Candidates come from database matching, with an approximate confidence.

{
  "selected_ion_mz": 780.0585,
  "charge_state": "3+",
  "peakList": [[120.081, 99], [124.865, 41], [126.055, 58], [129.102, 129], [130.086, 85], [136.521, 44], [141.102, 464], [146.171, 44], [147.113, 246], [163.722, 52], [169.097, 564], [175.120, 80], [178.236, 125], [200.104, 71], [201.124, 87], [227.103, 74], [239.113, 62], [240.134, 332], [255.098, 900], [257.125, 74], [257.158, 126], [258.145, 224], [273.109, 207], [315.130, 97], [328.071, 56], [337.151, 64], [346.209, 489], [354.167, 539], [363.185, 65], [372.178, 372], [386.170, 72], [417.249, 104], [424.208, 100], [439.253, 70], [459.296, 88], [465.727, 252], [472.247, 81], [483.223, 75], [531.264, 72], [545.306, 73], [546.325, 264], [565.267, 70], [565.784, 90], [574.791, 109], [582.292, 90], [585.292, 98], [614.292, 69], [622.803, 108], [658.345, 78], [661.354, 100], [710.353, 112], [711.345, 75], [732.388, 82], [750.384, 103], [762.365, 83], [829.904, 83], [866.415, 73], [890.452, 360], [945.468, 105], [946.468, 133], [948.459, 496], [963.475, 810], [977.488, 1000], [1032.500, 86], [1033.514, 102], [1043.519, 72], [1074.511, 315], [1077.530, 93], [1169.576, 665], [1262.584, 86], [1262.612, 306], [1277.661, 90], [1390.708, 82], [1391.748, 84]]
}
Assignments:
147.113,y1 +K
346.209,y3 +AQ
459.296,y4 +I
546.325,y5 +S
661.354,y6 +D
732.388,y7 +A
890.452,y9 +GT
977.488,y10 +S
1390.708,y14
169.097,b2 +PA
240.134,b3 +A
483.223,b5 +NE
582.292,b6 +V
710.353,b7 +Q
424.208,b8++ +H
948.459,b9 +T
531.264,b10++ +L
574.791,b11++ +S
1262.612,b12 +N
1032.500,b21++
129.102,y1-H2O
130.086,y1-NH3
257.158,y2-H2O
258.145,y2-NH3
337.151,b4-NH3
565.267,b6-NH3
465.727,b9-H2O++
1043.519,b10-H2O
565.784,b11-H2O++
622.803,b12-H2O++
141.102,a2
200.104,internal-AQ
201.124,internal-LS
239.113,internal-HT
257.125,internal-AAN
315.130,internal-ANE
386.170,internal-AANE
Sequences that fit:
1) PAANEVQHTLSNVSGTADSIAQK (99%)
Chemical formula: C97H160N30O37
Protein match: AP complex subunit beta (LOC113493578, A0A7E5VGL3)
Observed mass: 2337.154 Da
Peptide ends: one end was not made by the enzyme
Order not fixed by the main ion series: P1-A2, N4-E5, G15-T16

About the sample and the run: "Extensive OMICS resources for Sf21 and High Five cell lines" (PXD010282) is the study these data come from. Species in the dataset: Spodoptera frugiperda and Trichoplusia ni. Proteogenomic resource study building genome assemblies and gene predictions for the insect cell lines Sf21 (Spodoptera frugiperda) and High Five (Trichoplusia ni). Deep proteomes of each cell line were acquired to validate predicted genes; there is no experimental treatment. The sample: strain: High Five; material: cells; extract: tryptic peptides, high pH reversed-phase prefractionated; method: MaxQuant Andromeda peak list, HCD FTMS. Proteins were proteolysed with trypsin. Where isotope peaks gave a fragment's charge, it was converted to its singly charged m/z.